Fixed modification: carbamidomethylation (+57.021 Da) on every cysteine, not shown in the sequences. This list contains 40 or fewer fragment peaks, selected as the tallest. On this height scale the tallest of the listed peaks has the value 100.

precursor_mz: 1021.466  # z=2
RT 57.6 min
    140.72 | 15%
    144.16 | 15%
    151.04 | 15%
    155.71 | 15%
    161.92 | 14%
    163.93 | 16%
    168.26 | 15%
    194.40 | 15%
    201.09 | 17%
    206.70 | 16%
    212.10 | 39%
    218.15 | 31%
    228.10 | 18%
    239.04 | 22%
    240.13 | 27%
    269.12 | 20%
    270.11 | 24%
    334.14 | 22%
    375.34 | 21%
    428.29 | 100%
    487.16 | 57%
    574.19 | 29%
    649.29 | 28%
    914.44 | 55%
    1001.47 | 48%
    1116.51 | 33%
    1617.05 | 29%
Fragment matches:
- 218.15: y2 +AK
- 428.29: y4 +PL
- 914.44: y8
- 1001.47: y9 +S
- 1116.51: y10 +D
- 240.13: b3-H2O
- 334.14: int AFD
- 487.16: int PNCD
ID: VSASSFEAFDSPNCDPLAK - 90%
Modified residues: only the fixed ones
Chemical formula: C88H132N22O32S
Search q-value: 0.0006
Neutral mass: 2040.917 Da

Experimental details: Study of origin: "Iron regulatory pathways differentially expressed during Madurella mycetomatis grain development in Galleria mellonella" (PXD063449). The sample under study is from Madurella mycetomatis. Recorded for this sample: strain: MM55; material: mycelia; treatment: iron limitation; time: 7 days; medium: iron-deplete yeast nitrogen base with glucose and glutamine, pH 6.5; extract: SDS lysate, FASP tryptic digest. The protease here was trypsin. Instrument used: Q Exactive. Fragmentation used: HCD.